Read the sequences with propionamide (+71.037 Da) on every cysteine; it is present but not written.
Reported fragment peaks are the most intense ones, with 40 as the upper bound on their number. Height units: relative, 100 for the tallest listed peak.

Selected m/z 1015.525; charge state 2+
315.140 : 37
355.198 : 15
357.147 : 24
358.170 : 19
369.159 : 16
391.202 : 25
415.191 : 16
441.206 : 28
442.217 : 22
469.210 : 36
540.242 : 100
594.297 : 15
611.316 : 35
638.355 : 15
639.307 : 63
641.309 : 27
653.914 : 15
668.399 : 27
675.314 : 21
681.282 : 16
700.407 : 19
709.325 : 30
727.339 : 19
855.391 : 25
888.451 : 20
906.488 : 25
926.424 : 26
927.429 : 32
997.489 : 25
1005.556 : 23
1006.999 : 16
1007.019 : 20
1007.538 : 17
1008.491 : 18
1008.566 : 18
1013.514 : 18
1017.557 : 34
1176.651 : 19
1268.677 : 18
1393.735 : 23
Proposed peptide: [Delta:H(2)C(2)]-EQANAVSEAVVSSVNTVATK, 0.40; alternatively something else, 0.60
Neutral mass: 2029.035 Da
Interpreted peaks:
* 906.49 = y9
* 1005.56 = y10
* 469.21 = b4
* 540.24 = b5
* 639.31 = b6
* 855.39 = b8
* 926.42 = b9
* 709.33 = b7-NH3
* 441.21 = a4
* 611.32 = a6
* 1007.02 = parent-NH3^2+

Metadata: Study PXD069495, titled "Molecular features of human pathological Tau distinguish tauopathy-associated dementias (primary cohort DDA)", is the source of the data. In terms of species, the sample is from Homo sapiens. Recorded for this sample: material: cerebral cortex; clinical group: chronic traumatic encephalopathy; extract: sarkosyl-insoluble fraction. Proteolysis was carried out with trypsin. Instrument: timsTOF Pro.